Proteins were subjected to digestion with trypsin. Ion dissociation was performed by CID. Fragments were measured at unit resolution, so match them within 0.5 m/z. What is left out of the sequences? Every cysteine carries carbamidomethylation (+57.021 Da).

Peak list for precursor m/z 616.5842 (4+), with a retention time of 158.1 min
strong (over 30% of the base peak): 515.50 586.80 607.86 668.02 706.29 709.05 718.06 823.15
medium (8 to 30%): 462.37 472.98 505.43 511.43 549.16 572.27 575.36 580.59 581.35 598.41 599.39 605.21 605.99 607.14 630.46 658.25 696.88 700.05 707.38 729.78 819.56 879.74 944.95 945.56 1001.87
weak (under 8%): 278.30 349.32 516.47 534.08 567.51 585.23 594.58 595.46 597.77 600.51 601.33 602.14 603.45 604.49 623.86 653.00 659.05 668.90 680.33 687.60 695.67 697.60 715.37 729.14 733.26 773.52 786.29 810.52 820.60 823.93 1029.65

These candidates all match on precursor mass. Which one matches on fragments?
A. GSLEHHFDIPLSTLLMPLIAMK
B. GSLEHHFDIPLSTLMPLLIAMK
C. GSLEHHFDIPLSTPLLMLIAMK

The answer is C, GSLEHHFDIPLSTPLLMLIAMK. Matched b and y ions per candidate: 17 for A, 16 for B and 22 for C.

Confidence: very strong, 99%
Fragment matches:
278.30	y2
349.32	y3
462.37	y4
575.36	y5
706.29	y6
819.56	y7
1029.65	y9
515.50	y9++
623.86	b11++
718.06	b13++
511.43	b14+++
823.15	b15++
549.16	b15+++
879.74	b16++
586.80	b16+++
944.95	b17++
630.46	b17+++
1001.87	b18++
729.78	b20+++
709.05	b13-H2O++
707.38	y6 iso1
820.60	y7 iso1